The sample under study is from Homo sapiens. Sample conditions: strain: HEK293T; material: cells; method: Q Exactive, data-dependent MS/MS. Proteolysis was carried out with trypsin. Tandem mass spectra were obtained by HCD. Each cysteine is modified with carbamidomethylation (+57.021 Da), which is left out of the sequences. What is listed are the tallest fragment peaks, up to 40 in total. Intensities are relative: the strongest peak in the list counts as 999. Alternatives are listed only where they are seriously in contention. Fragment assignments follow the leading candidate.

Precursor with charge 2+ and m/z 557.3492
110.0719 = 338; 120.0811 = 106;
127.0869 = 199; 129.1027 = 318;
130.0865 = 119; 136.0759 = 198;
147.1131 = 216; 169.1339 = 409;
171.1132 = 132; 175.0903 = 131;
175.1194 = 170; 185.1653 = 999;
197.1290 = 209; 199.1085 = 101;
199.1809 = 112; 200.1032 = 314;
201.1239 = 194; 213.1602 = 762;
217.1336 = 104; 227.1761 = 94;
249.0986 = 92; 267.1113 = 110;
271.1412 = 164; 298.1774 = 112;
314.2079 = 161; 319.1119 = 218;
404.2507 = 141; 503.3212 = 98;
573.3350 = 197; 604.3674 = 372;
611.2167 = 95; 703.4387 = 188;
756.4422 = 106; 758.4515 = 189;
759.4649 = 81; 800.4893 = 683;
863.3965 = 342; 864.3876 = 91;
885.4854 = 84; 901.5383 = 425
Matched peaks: a2 at 185.1653; b2 at 213.1602; y8 at 800.4893; y9 at 901.5383; PV-CO internal at 169.1339; y6 at 604.3674; y1-H2O at 129.1027; y1 at 147.1131; PV internal at 197.1290; VT internal at 201.1239; y7 at 703.4387; b3 at 314.2079; y4 at 404.2507; AV internal at 171.1132; y1-NH3 at 130.0865; VTP internal at 298.1774; TP internal at 199.1085; y5 at 503.3212
Best candidate: LVTPVTVSAVK (prob. 99%)
PTMs: none | Formula: C51H92N12O15 | Calculated monoisotopic mass: 1112.6805 Da | Intensity explained: 61% | Organism: Homo sapiens | Precursor neutral mass: 1112.684 Da | Order taken from the database: L1-V2, S8-V10